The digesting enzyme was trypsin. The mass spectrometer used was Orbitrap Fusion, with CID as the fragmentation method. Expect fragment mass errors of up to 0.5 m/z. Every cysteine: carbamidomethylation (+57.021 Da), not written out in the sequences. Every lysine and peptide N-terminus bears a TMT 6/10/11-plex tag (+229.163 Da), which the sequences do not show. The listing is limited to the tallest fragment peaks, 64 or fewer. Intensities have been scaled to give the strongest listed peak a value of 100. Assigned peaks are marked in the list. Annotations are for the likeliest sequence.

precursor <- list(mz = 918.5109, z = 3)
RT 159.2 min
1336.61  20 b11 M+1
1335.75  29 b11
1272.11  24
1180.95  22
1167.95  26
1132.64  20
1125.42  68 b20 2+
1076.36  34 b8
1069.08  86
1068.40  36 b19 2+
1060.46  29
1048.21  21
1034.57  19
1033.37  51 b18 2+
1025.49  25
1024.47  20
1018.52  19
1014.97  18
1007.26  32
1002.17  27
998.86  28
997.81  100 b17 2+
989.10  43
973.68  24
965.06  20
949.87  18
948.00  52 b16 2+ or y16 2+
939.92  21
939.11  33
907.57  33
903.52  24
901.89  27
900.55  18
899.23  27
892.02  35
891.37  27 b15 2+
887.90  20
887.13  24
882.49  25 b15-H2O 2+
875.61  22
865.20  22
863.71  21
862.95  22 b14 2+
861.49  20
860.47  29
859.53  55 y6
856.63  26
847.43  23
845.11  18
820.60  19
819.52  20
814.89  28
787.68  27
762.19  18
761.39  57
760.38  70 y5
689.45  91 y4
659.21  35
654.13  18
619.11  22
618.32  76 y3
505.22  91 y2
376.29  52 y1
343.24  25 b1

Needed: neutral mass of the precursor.
In daltons, 2752.511, from (m/z − 1.00728) × 3.

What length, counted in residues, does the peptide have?
The peptide is 22 residues long.

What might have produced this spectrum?
IPSFSVDTSTAFQNGLVAAIEK (high)

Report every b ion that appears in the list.
b1, b8, b11, b14, b15, b17, b18, b19 and b20.

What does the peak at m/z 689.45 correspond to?
m/z 689.45 = y4; the last 4 residues (AIEK), charge 1+.